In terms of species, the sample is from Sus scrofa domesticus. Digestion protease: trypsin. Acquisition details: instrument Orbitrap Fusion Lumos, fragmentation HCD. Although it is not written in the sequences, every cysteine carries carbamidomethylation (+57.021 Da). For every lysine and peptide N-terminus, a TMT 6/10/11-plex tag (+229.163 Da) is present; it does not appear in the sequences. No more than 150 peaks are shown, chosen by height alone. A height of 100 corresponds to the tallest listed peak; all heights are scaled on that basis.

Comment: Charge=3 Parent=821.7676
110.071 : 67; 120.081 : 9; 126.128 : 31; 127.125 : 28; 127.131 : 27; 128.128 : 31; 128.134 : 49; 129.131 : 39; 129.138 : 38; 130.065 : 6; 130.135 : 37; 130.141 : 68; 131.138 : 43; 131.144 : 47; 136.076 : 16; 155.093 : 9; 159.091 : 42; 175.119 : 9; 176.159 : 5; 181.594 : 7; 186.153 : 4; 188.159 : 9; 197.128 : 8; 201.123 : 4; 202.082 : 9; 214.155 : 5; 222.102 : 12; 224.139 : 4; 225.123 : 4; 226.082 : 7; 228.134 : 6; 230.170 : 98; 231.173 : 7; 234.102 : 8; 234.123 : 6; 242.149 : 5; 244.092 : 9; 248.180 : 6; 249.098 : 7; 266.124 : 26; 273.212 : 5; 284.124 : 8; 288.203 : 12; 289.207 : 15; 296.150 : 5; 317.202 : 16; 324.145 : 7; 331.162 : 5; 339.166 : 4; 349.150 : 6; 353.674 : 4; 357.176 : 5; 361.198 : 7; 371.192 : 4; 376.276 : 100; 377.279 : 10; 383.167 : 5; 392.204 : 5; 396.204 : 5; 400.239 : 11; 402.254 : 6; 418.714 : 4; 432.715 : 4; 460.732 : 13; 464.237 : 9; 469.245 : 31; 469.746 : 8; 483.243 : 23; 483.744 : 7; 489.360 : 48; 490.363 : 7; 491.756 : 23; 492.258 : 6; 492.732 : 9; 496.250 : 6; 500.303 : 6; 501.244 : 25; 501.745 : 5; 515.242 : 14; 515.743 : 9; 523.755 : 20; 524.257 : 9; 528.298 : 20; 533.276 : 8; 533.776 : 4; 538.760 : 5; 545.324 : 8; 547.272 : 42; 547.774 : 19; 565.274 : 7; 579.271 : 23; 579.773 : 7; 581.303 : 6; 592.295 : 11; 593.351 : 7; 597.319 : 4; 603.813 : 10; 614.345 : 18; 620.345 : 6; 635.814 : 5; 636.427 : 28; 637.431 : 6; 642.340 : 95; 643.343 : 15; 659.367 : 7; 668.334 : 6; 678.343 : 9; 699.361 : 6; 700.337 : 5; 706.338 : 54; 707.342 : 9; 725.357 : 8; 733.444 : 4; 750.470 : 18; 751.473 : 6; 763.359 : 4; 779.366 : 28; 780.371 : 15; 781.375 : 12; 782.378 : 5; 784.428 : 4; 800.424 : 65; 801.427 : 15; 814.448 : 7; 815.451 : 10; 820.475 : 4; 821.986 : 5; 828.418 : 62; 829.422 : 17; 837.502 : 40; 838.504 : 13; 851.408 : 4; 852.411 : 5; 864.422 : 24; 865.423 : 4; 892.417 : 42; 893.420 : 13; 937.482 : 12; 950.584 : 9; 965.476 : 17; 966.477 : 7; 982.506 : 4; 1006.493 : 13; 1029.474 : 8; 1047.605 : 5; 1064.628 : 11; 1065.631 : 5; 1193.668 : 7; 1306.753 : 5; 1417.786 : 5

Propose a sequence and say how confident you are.
SM(ox)QNWHQLENLSNFIK [99%]

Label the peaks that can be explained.
  376.276 y1+
  489.360 y2+
  636.427 y3+
  750.470 y4+
  837.502 y5+
  950.584 y6+
  1064.628 y7+
  1193.668 y8+
  1306.753 y9+
  317.202 b1+
  464.237 b2+
  592.295 b3+
  706.338 b4+
  892.417 b5+
  1029.474 b6+
  515.242 b6++
  579.271 b7++
  635.814 b8++
  700.337 b9++
  733.444 y4-NH3+
  1047.605 y7-NH3+
  1417.786 y10-NH3+
  400.239 b2-CH4SO+
  528.298 b3-CH4SO+
  642.340 b4-CH4SO+
  828.418 b5-CH4SO+
  965.476 b6-CH4SO+
  289.207 a1+
  678.343 a4+
  864.422 a5+
  339.166 internal LEN-H2O
  349.150 internal SNF
  357.176 internal LEN
  371.192 internal QLE
  110.071 immonium H
  120.081 immonium F
  159.091 immonium W
  230.170 tag ion
  126.128 reporter ion
  127.125 reporter ion
  127.131 reporter ion
  128.128 reporter ion
  128.134 reporter ion
  129.131 reporter ion
  129.138 reporter ion
  130.135 reporter ion
  130.141 reporter ion
  131.138 reporter ion
  131.144 reporter ion
  231.173 tag ion 13C
  377.279 y1+ 13C
  490.363 y2+ 13C
  515.743 b6++ 13C
  579.773 b7++ 13C
  637.431 y3+ 13C
  643.343 b4-CH4SO+ 13C
  707.342 b4+ 13C
  751.473 y4+ 13C
  829.422 b5-CH4SO+ 13C
  838.504 y5+ 13C
  865.423 a5+ 13C
  893.420 b5+ 13C
  966.477 b6-CH4SO+ 13C
  1065.631 y7+ 13C

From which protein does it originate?
Calponin-2 (CNN2, Q08094), residues 78 to 93 (other genes whose proteins hold it: 1).